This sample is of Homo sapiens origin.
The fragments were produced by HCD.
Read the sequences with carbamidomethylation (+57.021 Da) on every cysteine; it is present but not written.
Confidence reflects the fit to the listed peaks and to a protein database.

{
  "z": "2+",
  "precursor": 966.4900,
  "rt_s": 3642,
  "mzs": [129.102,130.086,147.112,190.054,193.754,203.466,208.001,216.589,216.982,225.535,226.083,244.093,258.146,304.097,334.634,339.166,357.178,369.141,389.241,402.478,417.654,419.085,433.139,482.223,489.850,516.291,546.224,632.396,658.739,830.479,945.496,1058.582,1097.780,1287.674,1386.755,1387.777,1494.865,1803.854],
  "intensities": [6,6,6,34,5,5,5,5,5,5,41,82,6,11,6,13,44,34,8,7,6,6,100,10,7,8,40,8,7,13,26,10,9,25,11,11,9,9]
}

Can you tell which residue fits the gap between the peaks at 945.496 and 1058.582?
The separation is 113.086, consistent with leucine or isoleucine (L/I) at residue mass 113.084.

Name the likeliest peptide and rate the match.
[+42.0106]-M[+15.9949]NEIVTQIDAQNKLEK
P(correct): 99%

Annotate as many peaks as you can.
433.139 b(3)
244.093 internal NE
357.178 internal NEI
226.083 internal NE-H2O
546.224 b(4)
369.141 b(3)-CH4SO
190.054 b(1)
945.496 y(8)
1287.674 y(11)
830.479 y(7)
339.166 internal NEI-H2O
1386.755 y(12)
304.097 b(2)
482.223 b(4)-CH4SO
1058.582 y(9)
389.241 y(3)
129.102 y(1)-H2O
258.146 y(2)-H2O
130.086 y(1)-NH3
147.112 y(1)